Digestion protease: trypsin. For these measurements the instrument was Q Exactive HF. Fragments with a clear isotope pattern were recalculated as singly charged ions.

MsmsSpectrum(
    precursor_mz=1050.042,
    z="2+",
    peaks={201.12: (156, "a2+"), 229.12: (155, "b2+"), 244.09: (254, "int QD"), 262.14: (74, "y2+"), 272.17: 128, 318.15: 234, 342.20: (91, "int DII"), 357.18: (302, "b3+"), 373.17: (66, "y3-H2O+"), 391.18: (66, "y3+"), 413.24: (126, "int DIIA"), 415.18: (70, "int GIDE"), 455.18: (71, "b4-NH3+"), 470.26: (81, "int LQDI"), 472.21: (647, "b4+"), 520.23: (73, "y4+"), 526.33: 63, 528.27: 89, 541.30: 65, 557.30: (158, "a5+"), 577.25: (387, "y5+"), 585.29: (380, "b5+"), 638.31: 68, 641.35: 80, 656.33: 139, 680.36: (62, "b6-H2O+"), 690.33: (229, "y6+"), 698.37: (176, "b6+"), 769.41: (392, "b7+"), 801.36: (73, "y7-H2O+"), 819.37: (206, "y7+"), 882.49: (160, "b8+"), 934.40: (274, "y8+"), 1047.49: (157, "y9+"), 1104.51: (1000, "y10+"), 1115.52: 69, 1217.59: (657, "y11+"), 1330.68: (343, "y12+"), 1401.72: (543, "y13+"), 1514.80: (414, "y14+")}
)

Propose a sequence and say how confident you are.
DLQDIIAILGIDELGEEDK, probability 0.99